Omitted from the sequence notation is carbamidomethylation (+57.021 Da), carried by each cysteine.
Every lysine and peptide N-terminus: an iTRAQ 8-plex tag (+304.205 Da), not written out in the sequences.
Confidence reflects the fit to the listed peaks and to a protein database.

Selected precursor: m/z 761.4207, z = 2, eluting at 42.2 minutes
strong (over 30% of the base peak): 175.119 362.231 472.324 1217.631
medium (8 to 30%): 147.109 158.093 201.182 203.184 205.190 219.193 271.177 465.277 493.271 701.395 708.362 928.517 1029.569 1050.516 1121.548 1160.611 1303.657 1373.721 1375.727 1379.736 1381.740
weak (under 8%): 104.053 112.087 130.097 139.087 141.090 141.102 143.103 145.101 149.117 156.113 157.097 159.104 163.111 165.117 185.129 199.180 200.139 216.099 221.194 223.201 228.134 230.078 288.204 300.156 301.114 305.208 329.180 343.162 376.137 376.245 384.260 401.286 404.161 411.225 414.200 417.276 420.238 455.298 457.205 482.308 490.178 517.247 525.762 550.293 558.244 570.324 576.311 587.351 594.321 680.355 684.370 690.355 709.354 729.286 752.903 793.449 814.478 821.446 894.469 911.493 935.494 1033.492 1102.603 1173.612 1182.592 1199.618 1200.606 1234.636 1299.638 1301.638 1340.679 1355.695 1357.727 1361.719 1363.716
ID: GMTNINDALLR
Estimated probability: 0.99
Modified residues: only the fixed ones | Share of listed intensity explained: 54% | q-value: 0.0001 | Order taken from the database: none
Fragment ions:
104.053	immonium M
112.087	immonium R-NH3
158.093	y1-NH3
175.119	y1
185.129	internal-AL
200.139	internal-NI-CO
216.099	internal-TN
228.134	internal-NI
230.078	internal-ND
271.177	y2-NH3
288.204	y2
300.156	internal-DAL
301.114	internal-NDA
329.180	internal-TNI
343.162	internal-IND
362.231	b1
384.260	y3-NH3
401.286	y3
414.200	internal-INDA
455.298	y4-NH3
457.205	internal-NIND
465.277	a2
472.324	y4
493.271	b2
570.324	y5-NH3
576.311	b3-H2O
587.351	y5
594.321	b3
684.370	y6-NH3
690.355	b4-H2O
701.395	y6
708.362	b4
752.903	prec-NH3++
793.449	a5
814.478	y7
821.446	b5
911.493	y8-NH3
928.517	y8
935.494	b6
1029.569	y9
1033.492	b7-NH3
1050.516	b7
1121.548	b8
1160.611	y10
1234.636	b9

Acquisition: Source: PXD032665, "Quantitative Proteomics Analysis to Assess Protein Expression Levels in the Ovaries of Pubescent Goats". Organism of origin: Capra hircus. Recorded for this sample: strain: Anhui white goat; material: ovary; itraq mix: prepubertal and pubertal ovaries. Proteolytic enzyme: trypsin. Tandem mass spectra were obtained on Q Exactive HF.